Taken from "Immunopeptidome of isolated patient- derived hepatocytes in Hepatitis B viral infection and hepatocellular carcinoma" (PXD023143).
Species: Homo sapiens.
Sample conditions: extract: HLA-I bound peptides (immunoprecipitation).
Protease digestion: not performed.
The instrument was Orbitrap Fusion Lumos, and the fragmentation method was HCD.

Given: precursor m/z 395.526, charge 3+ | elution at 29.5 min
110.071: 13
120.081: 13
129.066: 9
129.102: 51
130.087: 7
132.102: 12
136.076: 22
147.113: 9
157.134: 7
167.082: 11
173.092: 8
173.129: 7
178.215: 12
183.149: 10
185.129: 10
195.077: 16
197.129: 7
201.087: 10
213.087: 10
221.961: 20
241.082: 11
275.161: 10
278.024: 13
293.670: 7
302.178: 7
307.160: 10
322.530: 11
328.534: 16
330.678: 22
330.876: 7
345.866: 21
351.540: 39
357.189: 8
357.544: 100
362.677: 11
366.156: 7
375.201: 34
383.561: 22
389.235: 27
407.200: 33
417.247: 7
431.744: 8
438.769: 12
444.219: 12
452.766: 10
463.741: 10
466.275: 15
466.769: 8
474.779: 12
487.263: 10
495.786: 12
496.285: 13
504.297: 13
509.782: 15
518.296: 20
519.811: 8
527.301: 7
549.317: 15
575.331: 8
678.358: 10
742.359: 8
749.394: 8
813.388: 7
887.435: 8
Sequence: EELAEM(+15.99)KRY
Estimated confidence: 90%
Calculated monoisotopic mass: 1183.5543 Da
Source protein: Ankycorbin (RAI14, Q9P0K7)
Protein's organism: Homo sapiens
Precursor neutral mass: 1183.556 Da
Residues the ladder does not order: K7-Y9
Fragment assignments:
136.08 imm. Y
241.08 b2-H2O
275.16 y4-CH4SO++
307.16 y4++
362.68 y5-H2O++
375.20 y6-CH4SO++
407.20 y6++
431.74 y7-CH4SO++
463.74 y7++
466.28 y3
549.32 y4-CH4SO
678.36 y5-CH4SO
742.36 y5
749.39 y6-CH4SO
813.39 y6